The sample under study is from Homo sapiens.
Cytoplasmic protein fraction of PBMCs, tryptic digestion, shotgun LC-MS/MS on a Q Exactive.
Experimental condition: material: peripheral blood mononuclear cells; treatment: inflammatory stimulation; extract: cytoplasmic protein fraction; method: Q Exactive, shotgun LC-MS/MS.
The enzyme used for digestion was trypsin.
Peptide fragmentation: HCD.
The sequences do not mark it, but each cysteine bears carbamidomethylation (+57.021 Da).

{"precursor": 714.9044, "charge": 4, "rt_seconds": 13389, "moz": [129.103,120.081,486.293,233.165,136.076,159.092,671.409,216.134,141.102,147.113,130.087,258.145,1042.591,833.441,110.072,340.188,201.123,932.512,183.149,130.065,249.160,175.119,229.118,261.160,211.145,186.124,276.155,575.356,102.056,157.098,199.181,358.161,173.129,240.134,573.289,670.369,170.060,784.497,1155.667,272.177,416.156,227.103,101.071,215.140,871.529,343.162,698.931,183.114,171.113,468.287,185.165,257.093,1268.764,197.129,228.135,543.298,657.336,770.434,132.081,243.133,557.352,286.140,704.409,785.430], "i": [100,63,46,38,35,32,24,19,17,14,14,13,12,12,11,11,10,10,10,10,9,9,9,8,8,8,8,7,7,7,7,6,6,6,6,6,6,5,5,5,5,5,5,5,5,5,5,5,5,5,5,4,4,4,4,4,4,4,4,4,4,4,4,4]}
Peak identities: 147.113 -> y1 | 276.155 -> y2 | 486.293 -> y4 | 671.409 -> y6 | 784.497 -> y7 | 871.529 -> y8 | 1042.591 -> y10 | 1155.667 -> y11 | 1268.764 -> y12 | 698.931 -> y13++ | 261.160 -> b2 | 575.356 -> b5 | 833.441 -> b7 | 932.512 -> b8 | 129.103 -> y1-H2O | 130.087 -> y1-NH3 | 258.145 -> y2-H2O | 468.287 -> y4-H2O | 233.165 -> a2 | 171.113 -> int(IG) | 173.129 -> int(IS-CO) | 183.114 -> int(IS-H2O) | 183.149 -> int(PL-CO) | 186.124 -> int(GK) | 201.123 -> int(IS) | 211.145 -> int(PL) | 215.140 -> int(LE-CO) | 216.134 -> int(SK) | 228.135 -> int(LN) | 229.118 -> int(VE) | 243.133 -> int(LE) | 340.188 -> int(PLE) | 343.162 -> int(LND) | 358.161 -> int(VEE) | 416.156 -> int(NDW) | 102.056 -> Imm-E | 120.081 -> Imm-F | 159.092 -> Imm-W
Candidates, best first: {"FISKVEEVLNDWKLIGNSLGKPLEK": 0.99}
Modified residues: none
Calculated monoisotopic mass: 2855.5797 Da
Mass error: +3.1 ppm
Matched intensity: 75%
Backbone bonds with an ion: 14 of 24
From protein: Rab3 GTPase-activating protein catalytic subunit (RAB3GAP1, Q15042)
Position in protein: 26-50
Organism: Homo sapiens
Neutral mass: 2855.588 Da
Stretches of unproven order: F1-I2, S3-V5, L9-W12, G16-N17, G20-K21, P22-L23